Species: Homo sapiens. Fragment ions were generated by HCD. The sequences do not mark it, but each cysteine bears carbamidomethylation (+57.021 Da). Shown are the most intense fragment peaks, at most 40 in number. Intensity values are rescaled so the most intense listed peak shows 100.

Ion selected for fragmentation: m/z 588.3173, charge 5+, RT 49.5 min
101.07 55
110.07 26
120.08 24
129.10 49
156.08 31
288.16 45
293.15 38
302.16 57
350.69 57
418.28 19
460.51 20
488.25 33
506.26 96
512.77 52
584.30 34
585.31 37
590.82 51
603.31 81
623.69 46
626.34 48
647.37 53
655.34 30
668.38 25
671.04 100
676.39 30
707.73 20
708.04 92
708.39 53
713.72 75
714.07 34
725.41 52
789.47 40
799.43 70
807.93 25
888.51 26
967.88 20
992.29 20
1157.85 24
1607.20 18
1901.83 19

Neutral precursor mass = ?
Take the m/z, subtract 1.00728, multiply what remains by 5, and you get 2936.550 Da.

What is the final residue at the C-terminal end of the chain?
H = histidine.

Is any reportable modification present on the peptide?
No reportable modification.

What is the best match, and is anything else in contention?
KEFTPPVQAAYQKVVAGVANALAHKYH
Posterior probability: 99%

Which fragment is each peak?
101.07 (imm. Q), 110.07 (imm. H), 120.08 (imm. F), 156.08 (y1), 293.15 (b5-18(2+)), 302.16 (b5(2+)), 350.69 (b6(2+)), 488.25 (b4-18), 506.26 (b4), 512.77 (y9(2+)), 584.30 (y4), 585.31 (b5-18), 590.82 (y11(2+)), 603.31 (b5), 623.69 (y17(3+)), 626.34 (y12(2+)), 647.37 (y18(3+)), 655.34 (y5), 671.04 (y19(3+)), 713.72 (y20(3+)), 725.41 (y14(2+)), 799.43 (b7)

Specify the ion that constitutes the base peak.
m/z 671.04 is due to y19(3+), that is, the last 19 residues (AAYQKVVAGVANALAHKYH), charge 3+.